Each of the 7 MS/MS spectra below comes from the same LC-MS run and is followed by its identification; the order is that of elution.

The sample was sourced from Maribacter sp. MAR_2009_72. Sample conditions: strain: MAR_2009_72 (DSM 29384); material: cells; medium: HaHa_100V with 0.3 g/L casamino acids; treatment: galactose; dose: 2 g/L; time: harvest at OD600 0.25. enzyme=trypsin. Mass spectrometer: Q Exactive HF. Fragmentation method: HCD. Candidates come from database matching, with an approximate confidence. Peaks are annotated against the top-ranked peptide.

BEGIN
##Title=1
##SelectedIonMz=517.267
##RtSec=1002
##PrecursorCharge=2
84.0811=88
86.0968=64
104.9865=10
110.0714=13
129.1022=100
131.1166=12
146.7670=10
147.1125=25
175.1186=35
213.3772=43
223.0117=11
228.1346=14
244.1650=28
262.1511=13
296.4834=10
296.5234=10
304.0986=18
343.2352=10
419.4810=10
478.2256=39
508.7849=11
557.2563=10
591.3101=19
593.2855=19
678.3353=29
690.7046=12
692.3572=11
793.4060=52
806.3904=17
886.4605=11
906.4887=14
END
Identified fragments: 175.1186 = y1 +R | 262.1511 = y2 +S | 478.2256 = y4 +SE | 591.3101 = y5 +L | 678.3353 = y6 +S | 228.1346 = b2 +LN | 86.0968 = immonium L/I
Assignment: LNQSLSESR
P(correct): 0.99
Formula: C41H72N14O17
Explained intensity: 28%
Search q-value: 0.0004

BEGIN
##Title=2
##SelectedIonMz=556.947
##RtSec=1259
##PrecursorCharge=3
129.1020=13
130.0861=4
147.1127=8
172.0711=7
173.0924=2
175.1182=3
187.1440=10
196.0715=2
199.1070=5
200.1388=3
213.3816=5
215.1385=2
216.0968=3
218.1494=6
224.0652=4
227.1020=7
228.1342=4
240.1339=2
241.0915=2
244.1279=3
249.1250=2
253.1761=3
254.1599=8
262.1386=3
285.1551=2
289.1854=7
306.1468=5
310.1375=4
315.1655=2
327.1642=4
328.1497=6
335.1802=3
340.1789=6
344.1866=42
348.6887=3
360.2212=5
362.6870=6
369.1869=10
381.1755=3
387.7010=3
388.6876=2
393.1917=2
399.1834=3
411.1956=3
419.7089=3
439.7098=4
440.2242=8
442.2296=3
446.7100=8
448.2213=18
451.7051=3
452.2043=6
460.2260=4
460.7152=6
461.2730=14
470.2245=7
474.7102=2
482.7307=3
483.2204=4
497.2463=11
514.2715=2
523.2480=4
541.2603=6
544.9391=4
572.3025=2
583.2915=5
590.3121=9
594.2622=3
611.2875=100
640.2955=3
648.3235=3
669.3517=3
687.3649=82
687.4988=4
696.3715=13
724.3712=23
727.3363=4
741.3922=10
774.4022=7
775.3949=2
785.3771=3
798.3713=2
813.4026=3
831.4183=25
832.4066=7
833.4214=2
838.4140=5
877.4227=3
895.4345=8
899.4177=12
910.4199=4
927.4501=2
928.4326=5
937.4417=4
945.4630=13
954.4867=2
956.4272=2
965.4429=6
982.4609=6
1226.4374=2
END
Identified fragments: 147.1127 = y1 +K | 218.1494 = y2 +A | 289.1854 = y3 +A | 360.2212 = y4 +A | 461.2730 = y5 +T | 590.3121 = y6 +E | 687.3649 = y7 +P | 344.1866 = y7²⁺ | 774.4022 = y8 +S | 387.7010 = y8²⁺ | 831.4183 = y9 +G | 945.4630 = y10 +N | 254.1599 = b2 +RP | 369.1869 = b3 +D | 440.2242 = b4 +A | 497.2463 = b5 +G | 249.1250 = b5²⁺ | 611.2875 = b6 +N | 306.1468 = b6²⁺ | 724.3712 = b7 +I | 362.6870 = b7²⁺ | 838.4140 = b8 +N | 419.7089 = b8²⁺ | 895.4345 = b9 +G | 448.2213 = b9²⁺ | 982.4609 = b10 +S | 129.1020 = y1-H2O | 130.0861 = y1-NH3 | 200.1388 = y2-H2O | 572.3025 = y6-H2O | 669.3517 = y7-H2O | 335.1802 = y7-H2O²⁺ | 813.4026 = y9-H2O | 927.4501 = y10-H2O | 928.4326 = y10-NH3 | 594.2622 = b6-NH3 | 411.1956 = b8-NH3²⁺ | 877.4227 = b9-H2O | 439.7098 = b9-NH3²⁺ | 965.4429 = b10-NH3 | 482.7307 = b10-H2O²⁺ | 483.2204 = b10-NH3²⁺ | 583.2915 = a6 | 696.3715 = a7 | 172.0711 = int. GN | 173.0924 = int. TA | 199.1070 = int. PE-CO | 227.1020 = int. PE | 228.1342 = int. NI | 244.1279 = int. TAA | 285.1551 = int. GNI | 310.1375 = int. PET-H2O | 315.1655 = int. TAAA | 328.1497 = int. PET | 399.1834 = int. PETA | 470.2245 = int. PETAA | 541.2603 = int. PETAAA
Assignment: RPDAGNINGSPETAAAK
P(correct): 0.99
Formula: C68H113N23O26
Explained intensity: 78%
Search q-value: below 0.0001

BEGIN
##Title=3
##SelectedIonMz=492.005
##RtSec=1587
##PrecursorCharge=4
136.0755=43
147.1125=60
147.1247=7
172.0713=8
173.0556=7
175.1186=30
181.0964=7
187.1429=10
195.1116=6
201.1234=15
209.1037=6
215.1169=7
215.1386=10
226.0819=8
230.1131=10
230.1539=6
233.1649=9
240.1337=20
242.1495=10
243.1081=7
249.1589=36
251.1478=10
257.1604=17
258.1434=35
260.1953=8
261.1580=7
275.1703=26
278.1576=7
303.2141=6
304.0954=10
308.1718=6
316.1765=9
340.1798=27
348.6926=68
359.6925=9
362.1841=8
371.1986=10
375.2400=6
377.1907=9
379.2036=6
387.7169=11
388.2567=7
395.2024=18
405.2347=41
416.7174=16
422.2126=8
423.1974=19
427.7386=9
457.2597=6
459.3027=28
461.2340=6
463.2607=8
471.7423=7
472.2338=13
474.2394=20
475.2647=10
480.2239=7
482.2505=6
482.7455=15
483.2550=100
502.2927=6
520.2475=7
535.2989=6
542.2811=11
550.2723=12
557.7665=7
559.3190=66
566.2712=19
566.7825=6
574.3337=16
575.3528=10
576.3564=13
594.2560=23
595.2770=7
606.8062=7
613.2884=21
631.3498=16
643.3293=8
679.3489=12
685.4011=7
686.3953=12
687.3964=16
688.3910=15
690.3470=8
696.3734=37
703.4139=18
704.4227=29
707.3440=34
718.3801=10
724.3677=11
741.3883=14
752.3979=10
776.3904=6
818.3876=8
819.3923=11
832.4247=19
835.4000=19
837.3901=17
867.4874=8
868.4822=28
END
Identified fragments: 147.1125 = y1 +K | 303.2141 = y2 +R | 459.3027 = y4 +GV | 230.1539 = y4²⁺ | 574.3337 = y5 +D | 631.3498 = y6 +G | 316.1765 = y6²⁺ | 718.3801 = y7 +S | 359.6925 = y7²⁺ | 240.1337 = y7³⁺ | 832.4247 = y9 +GG | 416.7174 = y9²⁺ | 566.2712 = y12²⁺ +GNQ | 375.2400 = b3 +FKV | 575.3528 = b5 +VT | 703.4139 = b6 +Q | 379.2036 = y8-H2O²⁺ | 471.7423 = y10-H2O²⁺ | 472.2338 = y10-NH3²⁺ | 557.7665 = y12-NH3²⁺ | 685.4011 = b6-H2O | 686.3953 = b6-NH3 | 243.1081 = int. QGG
Assignment: FKVVTQMGNQGGSGDGVRK
P(correct): 0.99
Formula: C82H137N27O27S
Explained intensity: 21%
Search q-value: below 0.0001

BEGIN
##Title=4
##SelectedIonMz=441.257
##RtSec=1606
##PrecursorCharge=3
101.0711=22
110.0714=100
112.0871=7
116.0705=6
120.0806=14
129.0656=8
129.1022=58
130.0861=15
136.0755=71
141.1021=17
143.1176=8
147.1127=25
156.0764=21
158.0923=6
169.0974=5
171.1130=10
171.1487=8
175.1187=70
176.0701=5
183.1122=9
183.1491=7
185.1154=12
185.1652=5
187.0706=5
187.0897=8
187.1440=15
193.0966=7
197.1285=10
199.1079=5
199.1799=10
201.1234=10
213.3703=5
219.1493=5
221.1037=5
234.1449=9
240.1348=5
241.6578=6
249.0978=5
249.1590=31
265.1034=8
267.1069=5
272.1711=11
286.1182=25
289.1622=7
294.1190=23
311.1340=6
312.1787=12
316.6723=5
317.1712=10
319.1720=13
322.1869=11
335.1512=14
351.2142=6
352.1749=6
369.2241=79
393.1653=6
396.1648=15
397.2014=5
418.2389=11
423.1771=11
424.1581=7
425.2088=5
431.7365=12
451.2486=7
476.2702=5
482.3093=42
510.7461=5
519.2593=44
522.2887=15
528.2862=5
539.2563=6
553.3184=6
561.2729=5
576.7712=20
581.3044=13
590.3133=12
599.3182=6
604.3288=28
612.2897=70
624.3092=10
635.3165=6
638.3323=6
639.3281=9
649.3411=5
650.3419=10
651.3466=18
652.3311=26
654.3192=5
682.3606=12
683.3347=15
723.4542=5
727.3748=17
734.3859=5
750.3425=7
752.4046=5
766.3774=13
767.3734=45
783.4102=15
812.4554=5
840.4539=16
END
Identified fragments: 175.1187 = y1 +R | 272.1711 = y2 +P | 369.2241 = y3 +P | 185.1154 = y3²⁺ | 482.3093 = y4 +L | 241.6578 = y4²⁺ | 723.4542 = y7 +AGI | 599.3182 = b6 | 727.3748 = b8 +AG | 840.4539 = b9 +I | 158.0923 = y1-NH3 | 351.2142 = y3-H2O | 183.1122 = b2-NH3 | 581.3044 = b6-H2O | 101.0711 = immonium Q | 112.0871 = immonium R-NH3
Assignment: AKEQAAAGILPPR
P(correct): 0.99
Formula: C58H100N18O17
Explained intensity: 22%
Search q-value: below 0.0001

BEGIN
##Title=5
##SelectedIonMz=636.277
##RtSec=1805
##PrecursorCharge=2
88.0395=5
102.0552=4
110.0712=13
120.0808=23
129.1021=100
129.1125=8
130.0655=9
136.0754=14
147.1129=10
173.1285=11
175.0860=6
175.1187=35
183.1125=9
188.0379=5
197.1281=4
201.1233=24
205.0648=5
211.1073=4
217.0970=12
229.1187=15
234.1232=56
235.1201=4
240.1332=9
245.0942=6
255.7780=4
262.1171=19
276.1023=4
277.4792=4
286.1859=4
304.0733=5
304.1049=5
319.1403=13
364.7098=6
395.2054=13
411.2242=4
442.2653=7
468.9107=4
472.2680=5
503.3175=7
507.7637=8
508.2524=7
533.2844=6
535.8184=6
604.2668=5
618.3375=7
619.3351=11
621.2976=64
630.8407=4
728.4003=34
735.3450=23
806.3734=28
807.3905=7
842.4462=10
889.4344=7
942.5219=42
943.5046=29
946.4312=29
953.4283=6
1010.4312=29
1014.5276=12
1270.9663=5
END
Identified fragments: 175.1187 = y1 +R | 395.2054 = y3 +GY | 621.2976 = y5 +PE | 735.3450 = y6 +N | 806.3734 = y7 +A | 953.4283 = y8 +M[Oxidation] | 1010.4312 = y9 +G | 262.1171 = b2 +NF | 319.1403 = b3 +G | 604.2668 = y5-NH3 | 946.4312 = y9-CH4SO | 245.0942 = b2-NH3 | 234.1232 = a2 | 276.1023 = int. GM[Oxidation]A | 102.0552 = immonium E | 120.0808 = immonium F | 129.1125 = immonium R | 136.0754 = immonium Y
Assignment: NFGM[Oxidation]ANPEGYR
P(correct): 0.99
Formula: C54H78N16O18S
Explained intensity: 43%
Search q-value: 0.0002

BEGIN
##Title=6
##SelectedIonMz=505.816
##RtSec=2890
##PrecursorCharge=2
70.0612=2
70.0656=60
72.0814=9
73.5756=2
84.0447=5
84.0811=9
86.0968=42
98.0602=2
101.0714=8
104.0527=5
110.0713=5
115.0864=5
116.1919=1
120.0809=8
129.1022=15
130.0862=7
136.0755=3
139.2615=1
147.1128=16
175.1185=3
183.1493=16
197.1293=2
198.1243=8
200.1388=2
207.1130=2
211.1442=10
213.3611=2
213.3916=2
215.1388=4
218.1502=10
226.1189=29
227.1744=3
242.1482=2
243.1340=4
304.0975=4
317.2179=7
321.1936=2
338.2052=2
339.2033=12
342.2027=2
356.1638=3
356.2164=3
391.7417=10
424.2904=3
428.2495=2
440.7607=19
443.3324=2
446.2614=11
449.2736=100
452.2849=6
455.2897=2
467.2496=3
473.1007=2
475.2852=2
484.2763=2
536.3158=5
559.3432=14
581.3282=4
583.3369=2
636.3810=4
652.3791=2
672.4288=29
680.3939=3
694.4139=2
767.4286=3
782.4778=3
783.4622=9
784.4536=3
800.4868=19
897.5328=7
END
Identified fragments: 147.1128 = y1 +K | 218.1502 = y2 +A | 317.2179 = y3 +V | 446.2614 = y4 +E | 559.3432 = y5 +I | 672.4288 = y6 +L | 800.4868 = y7 +Q | 897.5328 = y8 +P | 449.2736 = y8²⁺ | 211.1442 = b2 +LP | 339.2033 = b3 +Q | 452.2849 = b4 +L | 694.4139 = b6 +IE | 129.1022 = y1-H2O | 130.0862 = y1-NH3 | 200.1388 = y2-H2O | 428.2495 = y4-H2O | 782.4778 = y7-H2O | 783.4622 = y7-NH3 | 391.7417 = y7-H2O²⁺ | 440.7607 = y8-NH3²⁺ | 321.1936 = b3-H2O | 183.1493 = a2 | 424.2904 = a4 | 198.1243 = int. PQ-CO | 215.1388 = int. IE-CO | 226.1189 = int. PQ | 227.1744 = int. LI | 242.1482 = int. QL | 243.1340 = int. IE | 338.2052 = int. LIE-H2O | 342.2027 = int. IEV | 356.2164 = int. LIE | 455.2897 = int. LIEV | 484.2763 = int. QLIE | 581.3282 = int. PQLIE | 680.3939 = int. PQLIEV | 70.0656 = immonium P | 72.0814 = immonium V | 84.0447 = immonium E-H2O | 84.0811 = immonium K-NH3 | 86.0968 = immonium L/I | 101.0714 = immonium Q
Assignment: LPQLIEVAK
P(correct): 0.99
Formula: C47H83N11O13
Explained intensity: 87%
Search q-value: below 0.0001
Protein match: 3,4-dihydroxy-2-butanone 4-phosphate synthase (ribB, A0A223V127)
Protein positions: 187-195

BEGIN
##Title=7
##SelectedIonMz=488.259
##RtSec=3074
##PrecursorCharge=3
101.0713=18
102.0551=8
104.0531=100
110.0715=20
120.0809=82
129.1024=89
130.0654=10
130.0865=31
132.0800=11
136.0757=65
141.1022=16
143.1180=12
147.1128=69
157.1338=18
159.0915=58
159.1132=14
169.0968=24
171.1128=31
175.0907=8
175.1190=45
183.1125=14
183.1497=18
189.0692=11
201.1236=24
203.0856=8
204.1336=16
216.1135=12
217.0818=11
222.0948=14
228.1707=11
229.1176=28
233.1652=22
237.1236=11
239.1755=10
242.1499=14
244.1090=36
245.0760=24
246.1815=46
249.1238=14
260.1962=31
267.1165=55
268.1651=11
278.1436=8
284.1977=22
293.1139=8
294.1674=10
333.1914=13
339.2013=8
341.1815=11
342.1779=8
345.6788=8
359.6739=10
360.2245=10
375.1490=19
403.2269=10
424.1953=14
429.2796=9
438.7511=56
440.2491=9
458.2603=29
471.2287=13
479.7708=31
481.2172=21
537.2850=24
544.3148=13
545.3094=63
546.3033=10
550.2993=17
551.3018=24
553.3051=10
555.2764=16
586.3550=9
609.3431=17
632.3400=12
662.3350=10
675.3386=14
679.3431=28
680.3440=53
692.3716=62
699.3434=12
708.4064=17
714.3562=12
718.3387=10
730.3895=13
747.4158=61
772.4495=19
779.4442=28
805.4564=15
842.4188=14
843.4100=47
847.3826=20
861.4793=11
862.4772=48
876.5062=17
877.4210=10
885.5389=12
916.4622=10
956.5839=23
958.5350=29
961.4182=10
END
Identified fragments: 147.1128 = y1 +K | 260.1962 = y2 +I | 632.3400 = y5 +GWE | 861.4793 = y7 +TK | 958.5350 = y8 +P | 479.7708 = y8²⁺ | 553.3051 = y9²⁺ +F | 675.3386 = y11²⁺ +DE | 229.1176 = b2 +LD | 129.1024 = y1-H2O | 130.0865 = y1-NH3 | 201.1236 = a2 | 102.0551 = immonium E | 120.0809 = immonium F | 159.0915 = immonium W
Assignment: LDEFPTKGWEIK
P(correct): 0.99
Formula: C69H103N15O20
Explained intensity: 23%
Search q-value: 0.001